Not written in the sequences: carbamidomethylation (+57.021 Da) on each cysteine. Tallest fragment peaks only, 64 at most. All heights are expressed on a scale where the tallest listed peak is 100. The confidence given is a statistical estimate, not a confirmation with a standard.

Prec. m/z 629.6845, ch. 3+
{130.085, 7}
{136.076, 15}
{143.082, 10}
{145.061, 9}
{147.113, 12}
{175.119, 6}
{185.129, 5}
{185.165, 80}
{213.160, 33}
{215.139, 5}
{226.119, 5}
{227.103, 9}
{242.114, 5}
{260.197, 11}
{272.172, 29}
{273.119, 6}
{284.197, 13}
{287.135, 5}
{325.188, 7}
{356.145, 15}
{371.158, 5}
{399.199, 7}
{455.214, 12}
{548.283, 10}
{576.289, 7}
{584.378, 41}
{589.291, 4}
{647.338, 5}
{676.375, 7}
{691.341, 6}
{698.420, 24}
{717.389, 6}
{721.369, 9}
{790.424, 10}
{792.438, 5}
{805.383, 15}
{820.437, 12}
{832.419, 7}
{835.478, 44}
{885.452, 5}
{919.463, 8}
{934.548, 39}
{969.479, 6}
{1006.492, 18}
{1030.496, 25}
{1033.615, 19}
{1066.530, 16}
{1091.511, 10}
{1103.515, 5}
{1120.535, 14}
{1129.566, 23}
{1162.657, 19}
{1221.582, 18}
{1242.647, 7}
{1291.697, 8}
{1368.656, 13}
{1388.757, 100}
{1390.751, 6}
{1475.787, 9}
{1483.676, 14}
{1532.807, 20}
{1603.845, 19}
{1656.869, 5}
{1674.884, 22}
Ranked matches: {"VIAAGSPEEVVHNPQVIK": "99%"}
Molecular formula: C84H139N23O26 | Calculated mass: 1886.0262 Da | Mass error: +2.9 ppm | Matched intensity: 64% | Bond coverage: 14 of 17 | Measured neutral mass: 1886.032 Da | Order taken from the database: V1-I2, P14-V16
Ion assignments:
- 130.085: y1-NH3
- 143.082: internal AA
- 145.061: internal GS
- 147.113: y1
- 185.129: internal IA
- 185.165: a2
- 213.160: b2
- 226.119: internal PQ
- 227.103: internal PE
- 242.114: internal GSP
- 260.197: y2
- 284.197: b3
- 287.135: internal AAGS
- 325.188: internal PQV
- 356.145: internal PEE
- 371.158: internal GSPE
- 455.214: internal PEEV
- 584.378: y5
- 691.341: internal PEEVVH
- 698.420: y6
- 835.478: y7
- 934.548: y8
- 1033.615: y9
- 1162.657: y10
- 1291.697: y11
- 1388.757: y12
- 1475.787: y13
- 1532.807: y14
- 1603.845: y15
- 1656.869: y16-H2O
- 1674.884: y16

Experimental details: The protease used was trypsin. Note that the instrument was Q Exactive.